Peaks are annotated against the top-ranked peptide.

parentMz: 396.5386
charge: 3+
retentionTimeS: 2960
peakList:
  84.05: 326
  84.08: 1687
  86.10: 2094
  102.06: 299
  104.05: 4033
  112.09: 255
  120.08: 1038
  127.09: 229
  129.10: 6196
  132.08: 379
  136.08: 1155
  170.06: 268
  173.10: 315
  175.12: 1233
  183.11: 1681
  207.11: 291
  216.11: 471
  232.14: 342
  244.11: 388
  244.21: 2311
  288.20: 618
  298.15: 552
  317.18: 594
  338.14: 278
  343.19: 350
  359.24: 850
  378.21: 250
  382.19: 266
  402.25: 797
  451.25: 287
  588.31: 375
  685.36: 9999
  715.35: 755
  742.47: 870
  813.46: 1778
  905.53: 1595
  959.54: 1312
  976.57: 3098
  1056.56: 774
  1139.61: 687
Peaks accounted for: y1+ +R = 175.12; y2+ +G = 232.14; y4+ +GI = 402.25; y6+ +GE = 588.31; y7+ +P = 685.36; y7++ = 343.19; y8+ +K = 813.46; y10+ +GW = 1056.56; internal-GW-CO = 216.11; internal-GW = 244.11; immonium E-H2O = 84.05; immonium K-NH3 = 84.08; immonium L/I = 86.10; immonium E = 102.06; immonium M = 104.05; immonium R-NH3 = 112.09
Top candidate: MGWKPGEGIGR [99%]
Elemental formula: C52H82N16O14S
Monoisotopic mass: 1186.5917 Da
Precursor mass error: +1.9 ppm
Explained intensity: 49%
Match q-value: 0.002
Species: Homo sapiens
Residues the ladder does not order: G2-W3, G6-E7, G8-I9

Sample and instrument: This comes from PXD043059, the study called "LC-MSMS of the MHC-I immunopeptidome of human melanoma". Species sampled: Homo sapiens. Recorded for this sample: extract: MHC class I immunoprecipitated peptides. The peptides were measured without protease digestion. The instrument was orbitrap.